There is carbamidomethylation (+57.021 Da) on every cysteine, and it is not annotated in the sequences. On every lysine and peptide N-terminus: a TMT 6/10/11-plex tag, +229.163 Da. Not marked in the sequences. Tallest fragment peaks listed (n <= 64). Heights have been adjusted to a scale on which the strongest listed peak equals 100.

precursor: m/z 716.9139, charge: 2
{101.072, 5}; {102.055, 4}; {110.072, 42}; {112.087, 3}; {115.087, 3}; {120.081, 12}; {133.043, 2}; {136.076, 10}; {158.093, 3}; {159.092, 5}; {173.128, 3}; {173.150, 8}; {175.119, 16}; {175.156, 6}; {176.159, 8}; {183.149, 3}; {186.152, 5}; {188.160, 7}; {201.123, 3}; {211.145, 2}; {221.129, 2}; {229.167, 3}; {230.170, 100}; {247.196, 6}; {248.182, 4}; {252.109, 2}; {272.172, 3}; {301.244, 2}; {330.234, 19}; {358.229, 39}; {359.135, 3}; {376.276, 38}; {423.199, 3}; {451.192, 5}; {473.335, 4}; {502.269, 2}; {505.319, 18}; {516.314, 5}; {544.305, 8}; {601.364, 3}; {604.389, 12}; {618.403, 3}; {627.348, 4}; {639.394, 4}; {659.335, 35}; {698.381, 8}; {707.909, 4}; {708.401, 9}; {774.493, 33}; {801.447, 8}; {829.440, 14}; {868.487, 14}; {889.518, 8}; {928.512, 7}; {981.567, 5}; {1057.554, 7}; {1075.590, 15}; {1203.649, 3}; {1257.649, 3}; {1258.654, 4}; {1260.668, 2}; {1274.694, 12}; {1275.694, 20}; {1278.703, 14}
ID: QWDGLVEK
How sure: confident
Other possibilities: none
PTMs: only the fixed ones
Molecular formula: C60[13C]8H107N13[15N]2O18
Precursor mass error: +0.3 ppm
Explained intensity: 59%
Backbone bonds with an ion: 6 of 7
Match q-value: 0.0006
Neutral mass: 1431.813 Da
Residues whose order the peaks leave open: G4-L5
Fragment matches: 101.072 is imm Q | 102.055 is imm E | 159.092 is imm W | 230.170 is whole tag | 330.234 is a1 | 358.229 is b1 | 359.135 is internal WDG | 376.276 is y1 | 505.319 is y2 | 516.314 is a2 | 544.305 is b2 | 604.389 is y3 | 659.335 is b3 | 707.909 is p-H2O^2+ | 708.401 is p-NH3^2+ | 774.493 is y5 | 801.447 is a5 | 829.440 is b5 | 889.518 is y6 | 928.512 is b6 | 1057.554 is b7 | 1075.590 is y7

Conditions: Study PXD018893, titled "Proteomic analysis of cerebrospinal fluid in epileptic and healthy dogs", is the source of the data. In terms of species, the sample is from Canis lupus familiaris. Protease: trypsin. Measured on Q Exactive Plus.